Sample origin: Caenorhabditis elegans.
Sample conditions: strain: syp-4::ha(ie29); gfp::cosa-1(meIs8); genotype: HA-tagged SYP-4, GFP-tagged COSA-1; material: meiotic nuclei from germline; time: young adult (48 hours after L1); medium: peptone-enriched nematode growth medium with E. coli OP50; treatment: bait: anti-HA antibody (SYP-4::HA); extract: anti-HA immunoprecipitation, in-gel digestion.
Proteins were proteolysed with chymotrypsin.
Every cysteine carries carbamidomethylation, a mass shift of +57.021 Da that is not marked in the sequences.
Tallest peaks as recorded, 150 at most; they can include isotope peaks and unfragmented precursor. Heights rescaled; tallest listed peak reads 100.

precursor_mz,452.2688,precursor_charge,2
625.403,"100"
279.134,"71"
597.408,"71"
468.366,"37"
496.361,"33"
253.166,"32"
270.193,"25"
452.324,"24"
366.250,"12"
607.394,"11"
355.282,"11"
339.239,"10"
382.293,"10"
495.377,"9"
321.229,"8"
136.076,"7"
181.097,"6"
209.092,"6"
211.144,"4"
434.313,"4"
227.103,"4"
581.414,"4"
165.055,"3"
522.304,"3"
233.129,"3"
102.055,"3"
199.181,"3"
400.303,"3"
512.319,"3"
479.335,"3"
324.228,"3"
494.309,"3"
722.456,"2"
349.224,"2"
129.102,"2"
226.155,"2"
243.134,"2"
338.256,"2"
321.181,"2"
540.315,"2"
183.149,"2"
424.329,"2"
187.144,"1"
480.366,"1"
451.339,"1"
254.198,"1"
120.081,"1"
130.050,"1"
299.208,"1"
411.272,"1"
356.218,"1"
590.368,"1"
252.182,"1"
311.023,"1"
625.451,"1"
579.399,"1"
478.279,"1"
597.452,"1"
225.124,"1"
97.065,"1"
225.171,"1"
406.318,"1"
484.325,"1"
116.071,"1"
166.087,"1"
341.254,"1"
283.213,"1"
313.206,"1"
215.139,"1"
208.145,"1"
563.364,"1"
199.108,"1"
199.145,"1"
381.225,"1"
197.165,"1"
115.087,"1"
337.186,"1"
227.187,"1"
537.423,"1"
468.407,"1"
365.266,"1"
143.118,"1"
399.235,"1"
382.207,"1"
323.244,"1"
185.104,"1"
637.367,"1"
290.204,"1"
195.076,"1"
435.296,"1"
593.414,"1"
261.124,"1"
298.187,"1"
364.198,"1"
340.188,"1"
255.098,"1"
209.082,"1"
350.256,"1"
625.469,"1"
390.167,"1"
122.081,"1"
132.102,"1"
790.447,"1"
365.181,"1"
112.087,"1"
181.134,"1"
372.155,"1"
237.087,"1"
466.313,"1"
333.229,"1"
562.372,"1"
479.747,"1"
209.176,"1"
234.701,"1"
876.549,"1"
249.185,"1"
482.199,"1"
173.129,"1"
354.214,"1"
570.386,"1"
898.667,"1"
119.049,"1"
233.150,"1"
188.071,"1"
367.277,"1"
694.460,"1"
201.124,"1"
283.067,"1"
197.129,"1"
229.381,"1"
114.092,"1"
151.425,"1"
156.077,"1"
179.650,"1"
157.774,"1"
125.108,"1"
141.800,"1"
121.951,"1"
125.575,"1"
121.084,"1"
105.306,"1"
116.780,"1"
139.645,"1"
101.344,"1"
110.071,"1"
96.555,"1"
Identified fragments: 279.134 is y2, 790.447 is y6, 270.193 is b2, 496.361 is b4, 625.403 is b5, 313.206 is b5++, 722.456 is b6, 261.124 is y2-H2O, 390.167 is y3-H2O, 252.182 is b2-H2O, 253.166 is b2-NH3, 365.266 is b3-H2O, 366.250 is b3-NH3, 479.335 is b4-NH3, 607.394 is b5-H2O, 355.282 is a3, 468.366 is a4, 597.408 is a5, 694.460 is a6, 199.108 is EP-CO internal, 209.092 is EP-H2O internal, 215.139 is IE-CO internal, 225.124 is IE-H2O internal, 227.103 is EP internal, 243.134 is IE internal, 340.188 is IEP internal, 356.218 is IIE internal, 512.319 is RIIE internal, 102.055 is imm E, 112.087 is imm R-NH3, 136.076 is imm Y
Peptide call: LRIIEPY, very high
Modifications: none | Explained intensity: 73% | Bond coverage: 5 of 6 | Species: Caenorhabditis elegans | Observed mass: 902.523 Da